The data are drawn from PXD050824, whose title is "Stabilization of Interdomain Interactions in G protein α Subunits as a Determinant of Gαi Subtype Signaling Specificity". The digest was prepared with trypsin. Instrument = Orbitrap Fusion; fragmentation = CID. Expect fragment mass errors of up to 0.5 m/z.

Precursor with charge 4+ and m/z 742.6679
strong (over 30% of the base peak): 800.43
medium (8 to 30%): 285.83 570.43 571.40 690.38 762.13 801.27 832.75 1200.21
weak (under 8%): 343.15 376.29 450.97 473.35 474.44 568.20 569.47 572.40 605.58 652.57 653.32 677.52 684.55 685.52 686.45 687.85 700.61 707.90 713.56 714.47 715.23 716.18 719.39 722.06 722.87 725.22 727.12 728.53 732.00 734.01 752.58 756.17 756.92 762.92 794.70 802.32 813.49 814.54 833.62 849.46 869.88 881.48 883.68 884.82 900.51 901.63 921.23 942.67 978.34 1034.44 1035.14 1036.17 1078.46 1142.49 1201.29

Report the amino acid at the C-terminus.
Residue: lysine (K).

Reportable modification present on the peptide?
Yes, the peptide has a TMT 6/10/11-plex tag on the N-terminus and a TMT 6/10/11-plex tag on K22.

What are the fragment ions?
y1 +K(+229.16) 376.29; y2 +P 473.35; y4 +DP 685.52; y6 +SQ 900.51; y6++ 450.97; b16+++ 690.38; b20+++ 832.75; y3++ or b3++ 285.83; y3 or b3 570.43; y11-H2O++ or b18+++ 762.13; y19+++ or b19+++ 800.43; y2 M+1 474.44; y4 M+1 686.45; y6 M+1 901.63

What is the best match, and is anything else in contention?
(+229.16)-LNLLAHSRPPVPEWDISQDPPK(+229.16)
Confidence: firm
Not ruled out: none in contention

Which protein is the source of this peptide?
Nucleolar protein 6 (NOL6, Q9H6R4), residues 522 to 543.

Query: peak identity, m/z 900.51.
Peak m/z 900.51 -> y6: the last 6 residues (SQDPPK), charge 1+.